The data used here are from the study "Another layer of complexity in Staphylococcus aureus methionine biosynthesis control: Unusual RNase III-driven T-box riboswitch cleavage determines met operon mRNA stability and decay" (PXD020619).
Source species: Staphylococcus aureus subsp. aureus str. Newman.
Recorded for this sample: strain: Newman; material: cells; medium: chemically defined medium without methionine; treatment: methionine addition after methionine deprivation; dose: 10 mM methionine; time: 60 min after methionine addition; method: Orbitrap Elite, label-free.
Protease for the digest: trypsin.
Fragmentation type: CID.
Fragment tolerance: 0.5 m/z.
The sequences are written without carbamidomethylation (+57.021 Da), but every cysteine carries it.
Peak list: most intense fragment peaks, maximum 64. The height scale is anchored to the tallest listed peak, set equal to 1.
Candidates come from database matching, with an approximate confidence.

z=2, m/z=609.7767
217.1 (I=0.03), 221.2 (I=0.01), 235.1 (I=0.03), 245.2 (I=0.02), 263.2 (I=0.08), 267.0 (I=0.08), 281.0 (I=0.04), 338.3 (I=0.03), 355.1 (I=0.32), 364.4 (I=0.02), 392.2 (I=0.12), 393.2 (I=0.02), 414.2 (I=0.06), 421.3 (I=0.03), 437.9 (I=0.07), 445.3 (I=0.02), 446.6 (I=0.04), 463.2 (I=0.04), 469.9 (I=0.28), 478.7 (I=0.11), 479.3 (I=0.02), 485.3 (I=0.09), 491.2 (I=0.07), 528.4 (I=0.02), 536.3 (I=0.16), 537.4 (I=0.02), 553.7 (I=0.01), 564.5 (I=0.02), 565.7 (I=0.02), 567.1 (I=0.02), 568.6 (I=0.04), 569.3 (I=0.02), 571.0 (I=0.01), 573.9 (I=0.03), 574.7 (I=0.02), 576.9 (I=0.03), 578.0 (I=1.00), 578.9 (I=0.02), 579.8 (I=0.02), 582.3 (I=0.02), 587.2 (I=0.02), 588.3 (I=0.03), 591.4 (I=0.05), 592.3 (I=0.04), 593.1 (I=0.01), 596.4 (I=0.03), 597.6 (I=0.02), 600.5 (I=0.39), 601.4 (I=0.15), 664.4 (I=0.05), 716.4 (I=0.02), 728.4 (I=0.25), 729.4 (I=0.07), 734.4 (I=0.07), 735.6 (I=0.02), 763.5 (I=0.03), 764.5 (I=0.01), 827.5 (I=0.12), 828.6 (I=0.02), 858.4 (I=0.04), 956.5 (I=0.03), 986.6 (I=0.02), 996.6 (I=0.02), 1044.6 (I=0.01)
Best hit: FDEVKDM[Oxidation]YR, 0.99
Elemental formula: C53H79N13O18S
Calculated mass: 1217.5387 Da
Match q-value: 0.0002
Protein match: Pyruvate carboxylase (pycA, A0A0H3JRU9)
Residues: 855-863
Taxon: Staphylococcus aureus
Precursor neutral mass: 1217.539 Da
Annotation: [(338.3, "y2 +YR"), (485.3, "y3 +M[Oxidation]"), (728.4, "y5 +KD"), (827.5, "y6 +V"), (414.2, "y6^2"), (956.5, "y7 +E"), (478.7, "y7^2"), (536.3, "y8^2 +D"), (263.2, "b2 +FD"), (392.2, "b3 +E"), (491.2, "b4 +V"), (734.4, "b6 +KD"), (469.9, "y7-H2O^2"), (716.4, "b6-H2O"), (235.1, "a2"), (463.2, "a4"), (591.4, "a5"), (393.2, "b3 M+1"), (729.4, "y5 M+1"), (828.6, "y6 M+1")]